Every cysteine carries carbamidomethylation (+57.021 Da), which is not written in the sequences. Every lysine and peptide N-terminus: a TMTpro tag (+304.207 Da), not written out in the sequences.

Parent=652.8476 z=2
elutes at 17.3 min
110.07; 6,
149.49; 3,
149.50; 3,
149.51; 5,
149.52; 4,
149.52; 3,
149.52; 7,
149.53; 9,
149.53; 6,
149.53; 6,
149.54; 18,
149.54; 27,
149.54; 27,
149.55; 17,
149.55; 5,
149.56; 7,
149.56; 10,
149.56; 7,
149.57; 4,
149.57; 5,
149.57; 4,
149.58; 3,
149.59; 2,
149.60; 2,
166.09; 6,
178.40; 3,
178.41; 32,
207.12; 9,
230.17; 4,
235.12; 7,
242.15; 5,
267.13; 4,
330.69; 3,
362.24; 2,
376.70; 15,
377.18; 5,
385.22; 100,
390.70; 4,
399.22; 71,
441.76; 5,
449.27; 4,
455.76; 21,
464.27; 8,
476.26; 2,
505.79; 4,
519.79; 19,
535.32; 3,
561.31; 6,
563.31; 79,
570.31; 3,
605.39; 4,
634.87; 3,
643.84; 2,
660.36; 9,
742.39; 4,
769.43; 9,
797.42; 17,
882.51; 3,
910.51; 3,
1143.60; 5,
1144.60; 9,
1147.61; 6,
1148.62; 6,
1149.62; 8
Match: GSNPHLQTF [99%]
Calculated mass: 1303.6845 Da; Precursor mass error: -3.0 ppm; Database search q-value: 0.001; Species: Homo sapiens; Order not shown by the fragments: none
Annotated peaks: H immonium 110.07 | y1 166.09 | y2 267.13 | b1 362.24 | y3-H2O 377.18 | b5-NH3 2+ 390.70 | b5 2+ 399.22 | b2 449.27 | b6 2+ 455.76 | int PHLQ 476.26 | b7 2+ 519.79 | a3 535.32 | b8-H2O 2+ 561.31 | b3 563.31 | b8 2+ 570.31 | prec-H2O 2+ 643.84 | b4 660.36 | y6 742.39 | a5 769.43 | b5 797.42 | a6 882.51 | b6 910.51

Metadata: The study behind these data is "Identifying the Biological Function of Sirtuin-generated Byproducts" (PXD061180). The sample originates from Homo sapiens. HCT116 NP-40 lysates treated 30 min with 1 mM metabolite or water, heated 48-58 °C, soluble fraction pooled, SP3 trypsin/LysC digestion, TMTpro labelling, basic RP fractionation (12 fractions), nanoLC-MS/MS on Orbitrap Fusion Lumos, HCD MS2. Proteolytic enzyme: trypsin. These are HCD spectra acquired on Orbitrap Fusion Lumos.